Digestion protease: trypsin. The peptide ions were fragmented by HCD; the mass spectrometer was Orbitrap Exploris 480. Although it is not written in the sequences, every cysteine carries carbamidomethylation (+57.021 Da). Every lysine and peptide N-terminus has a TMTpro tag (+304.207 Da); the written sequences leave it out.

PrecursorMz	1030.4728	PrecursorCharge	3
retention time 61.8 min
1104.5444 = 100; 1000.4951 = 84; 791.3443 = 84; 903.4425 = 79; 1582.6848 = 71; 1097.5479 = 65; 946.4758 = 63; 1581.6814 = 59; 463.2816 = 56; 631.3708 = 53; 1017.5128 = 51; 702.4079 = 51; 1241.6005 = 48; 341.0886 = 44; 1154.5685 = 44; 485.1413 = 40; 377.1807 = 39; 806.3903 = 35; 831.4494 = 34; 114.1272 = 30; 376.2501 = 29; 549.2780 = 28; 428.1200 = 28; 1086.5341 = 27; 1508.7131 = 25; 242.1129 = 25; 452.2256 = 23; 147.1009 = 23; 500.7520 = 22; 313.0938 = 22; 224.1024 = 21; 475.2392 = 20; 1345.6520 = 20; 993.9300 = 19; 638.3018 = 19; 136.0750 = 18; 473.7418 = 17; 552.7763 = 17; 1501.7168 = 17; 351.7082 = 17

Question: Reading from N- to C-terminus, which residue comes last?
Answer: Arginine, symbol R.

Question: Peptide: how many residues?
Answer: Its length is 26 residues.

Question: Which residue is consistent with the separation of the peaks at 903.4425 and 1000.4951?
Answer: A difference of 97.0526 is observed; it matches proline (P), residue mass 97.0528.

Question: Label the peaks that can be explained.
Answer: 475.2392 -> y3 +HYR, 638.3018 -> y4 +Y, 806.3903 -> y6 +PA, 903.4425 -> y7 +P, 452.2256 -> y7^2, 1000.4951 -> y8 +P, 500.7520 -> y8^2, 1097.5479 -> y9 +P, 549.2780 -> y9^2, 1154.5685 -> y10 +G, 1241.6005 -> y11 +S, 1581.6814 -> y13 +PY(+79.97), 791.3443 -> y13^2, 376.2501 -> b1 +A, 463.2816 -> b2 +S, 631.3708 -> b4 +PA, 702.4079 -> b5 +A, 831.4494 -> b6 +E, 946.4758 -> b7 +D, 1017.5128 -> b8 +A, 1104.5444 -> b9 +S, 1345.6520 -> b12 +PSG, 1508.7131 -> b13 +Y, 1086.5341 -> b9-H2O, 224.1024 -> internal PSG-H2O, 242.1129 -> internal PSG, 313.0938 -> internal PY(+79.97)-CO, 341.0886 -> internal PY(+79.97), 428.1200 -> internal PY(+79.97)S, 485.1413 -> internal PY(+79.97)SG, 136.0750 -> Y immonium, 1582.6848 -> y13 M+1

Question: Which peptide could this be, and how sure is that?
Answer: ASPAAEDASPSGYPY(+79.97)SGPPPPAYHYR (0.95)

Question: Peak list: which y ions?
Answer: y3, y4, y6, y7, y8, y9, y10, y11 and y13.